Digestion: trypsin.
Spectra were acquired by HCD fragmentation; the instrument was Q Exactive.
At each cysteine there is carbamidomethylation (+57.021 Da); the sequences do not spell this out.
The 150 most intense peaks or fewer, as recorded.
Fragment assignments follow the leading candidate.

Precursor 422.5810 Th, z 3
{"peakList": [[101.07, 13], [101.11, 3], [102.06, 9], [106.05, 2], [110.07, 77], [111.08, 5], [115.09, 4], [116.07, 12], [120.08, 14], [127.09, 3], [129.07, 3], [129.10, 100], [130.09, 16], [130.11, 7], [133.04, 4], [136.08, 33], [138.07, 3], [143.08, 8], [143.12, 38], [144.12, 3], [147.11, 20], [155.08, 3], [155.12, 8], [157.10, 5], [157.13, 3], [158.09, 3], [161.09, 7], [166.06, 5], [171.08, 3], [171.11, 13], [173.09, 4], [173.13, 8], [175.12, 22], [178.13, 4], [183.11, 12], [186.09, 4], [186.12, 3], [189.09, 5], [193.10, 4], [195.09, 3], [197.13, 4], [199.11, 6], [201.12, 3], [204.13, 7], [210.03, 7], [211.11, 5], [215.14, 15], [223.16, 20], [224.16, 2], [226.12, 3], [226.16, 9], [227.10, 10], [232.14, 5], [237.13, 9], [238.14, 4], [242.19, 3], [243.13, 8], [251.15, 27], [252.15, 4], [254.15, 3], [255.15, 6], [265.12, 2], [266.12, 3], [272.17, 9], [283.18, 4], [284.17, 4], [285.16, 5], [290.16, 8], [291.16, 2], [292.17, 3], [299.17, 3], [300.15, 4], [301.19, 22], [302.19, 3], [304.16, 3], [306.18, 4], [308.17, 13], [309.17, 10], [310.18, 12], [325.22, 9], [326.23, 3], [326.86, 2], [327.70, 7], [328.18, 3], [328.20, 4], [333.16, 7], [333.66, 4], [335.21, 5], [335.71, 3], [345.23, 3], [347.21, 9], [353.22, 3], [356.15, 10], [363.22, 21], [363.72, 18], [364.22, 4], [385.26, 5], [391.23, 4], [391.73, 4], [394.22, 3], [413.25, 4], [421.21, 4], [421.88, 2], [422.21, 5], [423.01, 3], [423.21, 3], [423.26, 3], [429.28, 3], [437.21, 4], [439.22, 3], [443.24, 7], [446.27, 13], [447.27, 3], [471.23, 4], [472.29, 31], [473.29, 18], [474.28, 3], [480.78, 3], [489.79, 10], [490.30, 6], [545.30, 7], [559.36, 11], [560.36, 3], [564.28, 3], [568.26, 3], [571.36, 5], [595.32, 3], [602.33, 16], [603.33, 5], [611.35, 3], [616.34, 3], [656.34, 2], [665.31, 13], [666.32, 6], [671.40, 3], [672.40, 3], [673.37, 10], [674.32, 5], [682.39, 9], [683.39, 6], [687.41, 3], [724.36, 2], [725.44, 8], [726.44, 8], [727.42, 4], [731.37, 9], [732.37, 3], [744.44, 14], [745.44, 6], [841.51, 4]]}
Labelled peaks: 147.11 (y_1 +K); 204.13 (y_2 +G); 301.19 (y_3 +P); 429.28 (y_4 +K); 671.40 (y_6 +EL); 841.51 (y_8 +GI); 489.79 (y_9++ +H); 326.86 (y_9+++); 189.09 (b_2 +ST); 595.32 (b_6); 724.36 (b_7 +E); 129.10 (y_1-H2O); 130.09 (y_1-NH3); 186.12 (y_2-H2O); 283.18 (y_3-H2O); 480.78 (y_9-H2O++); 171.08 (b_2-H2O); 161.09 (a_2); 101.11 (Imm-K); 102.06 (Imm-E); 110.07 (Imm-H); 111.08 (Imm-H 13C); 130.11 (y_1-H2O 13C); 302.19 (y_3 13C); 490.30 (y_9++ 13C)
Call: STVHGIELKPGK [highly likely, 95%]
Modifications: none; Theoretical neutral mass: 1264.7139 Da; Error: +5.7 ppm; Backbone bonds with an ion: 9 of 11; Measured neutral mass: 1264.721 Da